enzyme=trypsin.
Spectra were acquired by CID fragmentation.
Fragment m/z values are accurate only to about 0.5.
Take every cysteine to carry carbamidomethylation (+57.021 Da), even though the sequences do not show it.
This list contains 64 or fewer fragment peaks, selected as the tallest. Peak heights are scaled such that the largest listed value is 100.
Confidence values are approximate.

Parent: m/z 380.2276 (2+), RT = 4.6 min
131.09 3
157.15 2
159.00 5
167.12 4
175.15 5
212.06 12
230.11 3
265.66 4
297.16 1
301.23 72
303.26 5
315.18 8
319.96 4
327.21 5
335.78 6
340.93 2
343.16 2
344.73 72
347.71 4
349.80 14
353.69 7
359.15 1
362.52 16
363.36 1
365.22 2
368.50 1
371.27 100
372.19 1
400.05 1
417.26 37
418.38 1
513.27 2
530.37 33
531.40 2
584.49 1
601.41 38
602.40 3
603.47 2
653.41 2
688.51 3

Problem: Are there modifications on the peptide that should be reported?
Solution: No, nothing to report.

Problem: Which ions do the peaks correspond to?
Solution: [(175.15, "y1 +R"), (303.26, "y2 +K"), (417.26, "y3 +N"), (530.37, "y4 +I"), (265.66, "y4^2+"), (601.41, "y5 +A"), (301.23, "y5^2+"), (688.51, "y6 +S"), (344.73, "y6^2+"), (159.00, "b2 +AS"), (230.11, "b3 +A"), (157.15, "y1-18"), (212.06, "b3-18"), (131.09, "a2"), (315.18, "a4"), (371.27, "prec-18^2+"), (418.38, "y3 M+1"), (531.40, "y4 M+1"), (602.40, "y5 M+1")]

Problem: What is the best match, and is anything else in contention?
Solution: ASAINKR
Certainty: 99%

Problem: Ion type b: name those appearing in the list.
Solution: b2 and b3.